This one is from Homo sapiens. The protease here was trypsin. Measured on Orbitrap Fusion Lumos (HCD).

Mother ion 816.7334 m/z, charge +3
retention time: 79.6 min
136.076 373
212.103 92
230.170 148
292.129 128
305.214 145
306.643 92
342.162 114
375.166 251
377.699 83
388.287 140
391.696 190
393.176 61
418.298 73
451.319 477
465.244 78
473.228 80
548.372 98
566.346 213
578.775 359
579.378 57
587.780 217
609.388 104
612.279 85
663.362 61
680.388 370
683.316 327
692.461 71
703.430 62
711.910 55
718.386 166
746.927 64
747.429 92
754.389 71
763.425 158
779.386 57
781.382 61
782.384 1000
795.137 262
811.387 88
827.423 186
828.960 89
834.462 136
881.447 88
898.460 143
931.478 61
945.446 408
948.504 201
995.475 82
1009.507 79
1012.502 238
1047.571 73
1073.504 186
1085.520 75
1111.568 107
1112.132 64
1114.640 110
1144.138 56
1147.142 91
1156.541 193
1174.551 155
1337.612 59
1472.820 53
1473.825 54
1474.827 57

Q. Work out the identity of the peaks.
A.
b4: 782.384
y1: 451.319
b5: 945.446
imm. Y: 136.076
y3: 680.388
b3: 683.316
YQT-H2O internal: 375.166
y6: 1012.502
y2: 566.346
y6-CH4SO: 948.504
b7-H2O: 1156.541
y4: 827.423
b6: 1073.504
b4-CH4SO: 718.386
y4-CH4SO: 763.425
b7: 1174.551
whole tag: 305.214
y5: 898.460
y5-CH4SO: 834.462
YQ internal: 292.129
y7: 1111.568
b5-CH4SO: 881.447
b2: 612.279
y6-NH3: 995.475
b6-CH4SO: 1009.507
b1: 465.244
y7-CH4SO: 1047.571
a4: 754.389
y3-NH3: 663.362
YQT internal: 393.176
b8: 1337.612

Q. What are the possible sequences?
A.
* [TMTpro]-C[Carbamidomethyl]M[Oxidation]AVYQTYVNAM[Oxidation]NDK[TMTpro] - confident, 99%

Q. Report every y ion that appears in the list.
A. y1, y2, y3, y4, y5, y6 and y7.